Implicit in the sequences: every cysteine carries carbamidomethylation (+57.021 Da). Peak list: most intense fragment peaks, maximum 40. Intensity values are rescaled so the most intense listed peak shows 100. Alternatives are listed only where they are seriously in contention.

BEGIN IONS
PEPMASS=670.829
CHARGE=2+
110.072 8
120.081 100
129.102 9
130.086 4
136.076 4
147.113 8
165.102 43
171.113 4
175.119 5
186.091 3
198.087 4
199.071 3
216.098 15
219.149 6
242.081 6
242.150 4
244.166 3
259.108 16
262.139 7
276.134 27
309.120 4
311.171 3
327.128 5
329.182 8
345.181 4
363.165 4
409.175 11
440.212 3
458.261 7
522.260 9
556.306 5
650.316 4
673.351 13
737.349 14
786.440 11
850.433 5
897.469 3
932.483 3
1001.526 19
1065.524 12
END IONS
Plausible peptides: {"FQSQLSQLM(+15.99)DK": "confident, 99%"}
Modified residues: oxidation on M9
Calculated monoisotopic mass: 1339.6442 Da
Explained intensity: 74%
Backbone bonds with an ion: 9 of 10
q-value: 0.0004
Neutral mass: 1339.643 Da
Order taken from the database: F1-Q2
Labelled peaks:
* 120.081 = Imm-F
* 129.102 = y1-H2O
* 130.086 = y1-NH3
* 147.113 = y1
* 198.087 = internal QS-H2O
* 216.098 = internal QS
* 242.150 = internal QL
* 259.108 = b2-NH3
* 262.139 = y2
* 276.134 = b2
* 311.171 = internal SQL-H2O
* 329.182 = internal SQL
* 363.165 = b3
* 409.175 = y3
* 458.261 = y4-CH4SO
* 522.260 = y4
* 650.316 = y5
* 673.351 = y6-CH4SO
* 737.349 = y6
* 786.440 = y7-CH4SO
* 850.433 = y7
* 932.483 = b8
* 1001.526 = y9-CH4SO
* 1065.524 = y9

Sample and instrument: Species listed for the study: Spodoptera frugiperda and Trichoplusia ni. Conditions of this sample: strain: Sf21; material: cells; extract: tryptic peptides, high pH reversed-phase prefractionated; method: MaxQuant Andromeda peak list, HCD FTMS. Digestion enzyme: trypsin. Peaks come from MaxQuant's processed lists, in which most multiply charged fragments are given as 1+.